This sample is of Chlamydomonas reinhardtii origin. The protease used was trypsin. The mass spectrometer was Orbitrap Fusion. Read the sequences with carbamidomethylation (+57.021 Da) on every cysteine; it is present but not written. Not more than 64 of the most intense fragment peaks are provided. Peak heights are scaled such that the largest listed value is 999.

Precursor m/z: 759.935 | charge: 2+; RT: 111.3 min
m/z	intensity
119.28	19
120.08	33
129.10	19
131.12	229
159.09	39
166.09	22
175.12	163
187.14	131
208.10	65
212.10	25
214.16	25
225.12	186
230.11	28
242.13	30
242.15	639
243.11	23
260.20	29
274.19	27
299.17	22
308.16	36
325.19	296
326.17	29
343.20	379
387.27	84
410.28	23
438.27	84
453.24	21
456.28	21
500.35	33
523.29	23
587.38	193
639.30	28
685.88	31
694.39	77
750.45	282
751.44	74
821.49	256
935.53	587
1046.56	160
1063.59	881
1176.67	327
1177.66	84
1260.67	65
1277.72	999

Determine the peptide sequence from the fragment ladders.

Neutral precursor mass: 1517.855 Da, from m/z 759.935 at charge 2+.

y-ion series, C-terminus onward, starting at 19.018 (water plus a proton):
y1 175.12: +156.10 = R
y2 274.19: +99.07 = V
y3 387.27: +113.08 = L/I
y4 500.35: +113.08 = L/I
y5 587.38: +87.03 = S
y6 750.45: +163.07 = Y
y7 821.49: +71.04 = A
y8 935.53: +114.04 = N
y9 1063.59: +128.06 = Q
y10 1176.67: +113.08 = L/I
y11 1277.72: +101.05 = T
Last y ion to whole peptide (MH+): 241.14 = a gap that could be L/I + Q

Series: b; read from: N-terminus; start: a proton (1.007):
b2 242.15: +241.14 = a gap that could be L/I + Q
b3 343.20: +101.05 = T
b4 456.28: +113.08 = L/I

Sequence with mass gaps: {241.14}TLQNAYSLLVR. Any L could be I.

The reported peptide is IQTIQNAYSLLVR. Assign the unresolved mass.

241.14 = IQ (calculated 241.143)
Peptide mass: 1517.857 Da (calculated).

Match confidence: 0.99
Fragment ions: y11 = 1277.72; y9 = 1063.59; b2 = 242.15; y8 = 935.53; b3 = 343.20; y10 = 1176.67; b3-H2O = 325.19; y6 = 750.45; y7 = 821.49; y5 = 587.38; b2-NH3 = 225.12; y1 = 175.12; y9-NH3 = 1046.56; y3 = 387.27; b4-H2O = 438.27; y12-H2O++ = 694.39; y4 = 500.35; b3-NH3 = 326.17; internal QT = 230.11; y2 = 274.19; internal QT-H2O = 212.10; a2 = 214.16; internal QN = 243.11; y9-H2O++ = 523.29; b4 = 456.28